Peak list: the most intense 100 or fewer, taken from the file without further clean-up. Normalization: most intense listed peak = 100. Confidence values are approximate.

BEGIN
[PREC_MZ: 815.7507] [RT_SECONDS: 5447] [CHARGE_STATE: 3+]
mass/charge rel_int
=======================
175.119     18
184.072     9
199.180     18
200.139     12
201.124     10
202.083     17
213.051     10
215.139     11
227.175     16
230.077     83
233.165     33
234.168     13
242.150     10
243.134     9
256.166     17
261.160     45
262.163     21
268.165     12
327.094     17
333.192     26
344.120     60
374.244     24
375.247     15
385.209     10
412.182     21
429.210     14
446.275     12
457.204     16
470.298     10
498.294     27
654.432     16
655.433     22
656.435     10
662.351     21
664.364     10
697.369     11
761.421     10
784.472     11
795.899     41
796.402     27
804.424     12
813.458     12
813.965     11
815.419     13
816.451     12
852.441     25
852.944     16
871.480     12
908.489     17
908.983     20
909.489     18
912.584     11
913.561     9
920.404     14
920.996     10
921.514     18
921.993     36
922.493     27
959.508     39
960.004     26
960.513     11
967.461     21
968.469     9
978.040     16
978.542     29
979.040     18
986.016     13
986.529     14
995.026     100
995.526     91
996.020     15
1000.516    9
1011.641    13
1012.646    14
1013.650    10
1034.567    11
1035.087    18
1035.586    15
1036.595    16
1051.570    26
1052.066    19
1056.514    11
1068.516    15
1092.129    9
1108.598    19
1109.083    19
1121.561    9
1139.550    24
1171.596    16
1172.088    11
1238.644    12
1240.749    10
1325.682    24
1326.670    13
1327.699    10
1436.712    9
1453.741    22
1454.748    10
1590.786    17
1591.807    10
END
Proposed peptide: NDNIATLLHQSSDKFVSELWK, 99%
Mods: none
Elemental formula: C109H169N29O35
Calculated mass: 2444.2336 Da
Explained intensity: 49%
From protein: Myosin-9 (MYH9, P35579)
Protein positions: 593-613
Species: Homo sapiens
Fragment assignments:
y17²⁺: 995.026
y17²⁺ M+1: 995.526
b2: 230.077
b3: 344.120
y13²⁺: 795.899
y16²⁺: 959.508
y13²⁺ M+1: 796.402
y16²⁺ M+1: 960.004
y18²⁺: 1051.570
y2: 333.192
y14²⁺: 852.441
y11: 1325.682
y12: 1453.741
y5: 662.351
y18²⁺ M+1: 1052.066
y19²⁺: 1108.598
y7 M+1: 909.489
internal LL-CO: 199.180
y7: 908.489
a2: 202.083
b3-NH3: 327.094
y13: 1590.786
internal LL: 227.175
y14²⁺ M+1: 852.944
b4: 457.204
y17²⁺ M+2: 996.020
a4: 429.210
y17-H2O²⁺: 986.016
y10: 1238.644
y3: 446.275
y16²⁺ M+2: 960.513
internal TL: 215.139
y12 M+1: 1454.748
y6: 761.421
b2-NH3: 213.051
y12-NH3: 1436.712
internal EL: 243.134

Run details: Sample: Homo sapiens. Precursors were fragmented using HCD.